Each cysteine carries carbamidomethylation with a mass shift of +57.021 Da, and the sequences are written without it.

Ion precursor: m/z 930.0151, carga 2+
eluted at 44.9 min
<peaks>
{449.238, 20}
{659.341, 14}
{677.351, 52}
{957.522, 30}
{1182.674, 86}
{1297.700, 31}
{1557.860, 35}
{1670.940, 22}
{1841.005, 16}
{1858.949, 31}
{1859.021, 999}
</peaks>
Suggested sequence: TSIFLDPKPELIESAAK - 0.90
Modifications: none
Molecular formula: C85H139N19O27
Error: +3.7 ppm
Matched intensity: 97%
Backbone bonds with an ion: 6 of 16
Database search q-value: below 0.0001
Protein: Pyridoxine 5'-phosphate synthase (pdxJ, A0A3M7LAD3)
Species: Chryseobacterium nematophagum
Measured neutral mass: 1858.016 Da
Residues whose order the peaks leave open: T1-S2, P7-K8, P9-K17
Annotated peaks: 1859.02 -> precursor | 1182.67 -> y11 | 677.35 -> b6 | 1557.86 -> y14 | 1297.70 -> y12 | 957.52 -> y9 | 1670.94 -> y15 | 449.24 -> b4 | 659.34 -> b6-H2O

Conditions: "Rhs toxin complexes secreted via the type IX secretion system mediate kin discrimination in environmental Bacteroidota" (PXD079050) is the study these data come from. The analysed material came from Chryseobacterium nematophagum. Sample details: material: culture supernatant (secreted proteins); time: overnight culture; extract: TCA precipitation. Proteins were subjected to digestion with trypsin. Acquisition instrument: timsTOF HT.